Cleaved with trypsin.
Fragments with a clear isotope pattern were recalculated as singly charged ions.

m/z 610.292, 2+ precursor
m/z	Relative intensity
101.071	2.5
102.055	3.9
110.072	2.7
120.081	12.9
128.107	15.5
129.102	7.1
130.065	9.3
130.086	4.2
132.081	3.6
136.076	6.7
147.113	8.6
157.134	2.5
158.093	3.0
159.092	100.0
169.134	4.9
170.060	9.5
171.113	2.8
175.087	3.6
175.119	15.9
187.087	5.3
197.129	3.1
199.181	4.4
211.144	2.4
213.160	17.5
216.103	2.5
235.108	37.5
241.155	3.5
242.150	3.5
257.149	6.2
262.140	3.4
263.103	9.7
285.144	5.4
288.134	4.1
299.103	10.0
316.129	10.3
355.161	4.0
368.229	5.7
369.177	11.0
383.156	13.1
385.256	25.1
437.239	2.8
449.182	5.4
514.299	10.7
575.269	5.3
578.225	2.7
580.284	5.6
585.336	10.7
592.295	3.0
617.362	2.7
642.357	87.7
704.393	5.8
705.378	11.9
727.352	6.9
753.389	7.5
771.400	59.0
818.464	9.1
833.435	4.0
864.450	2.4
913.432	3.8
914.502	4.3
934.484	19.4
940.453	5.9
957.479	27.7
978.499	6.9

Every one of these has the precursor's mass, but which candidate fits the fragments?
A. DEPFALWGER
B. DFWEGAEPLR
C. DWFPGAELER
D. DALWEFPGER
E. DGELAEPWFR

Answer: B
Totals of matched b and y ions: 1 for A, 10 for B, 3 for C, 1 for D and 1 for E.

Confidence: high, 99%
Peaks accounted for: {"y1": 175.119, "y3": 385.256, "y4": 514.299, "y5": 585.336, "y6": 642.357, "y7": 771.400, "y8": 957.479, "b2": 263.103, "b3": 449.182, "b4": 578.225, "y1-NH3": 158.093, "y3-NH3": 368.229, "y7-H2O": 753.389, "y8-NH3": 940.453, "a2": 235.108, "PL internal": 211.144, "WE-CO internal": 288.134, "WE internal": 316.129, "GAEP internal": 355.161, "imm. E": 102.055, "imm. F": 120.081, "imm. W": 159.092}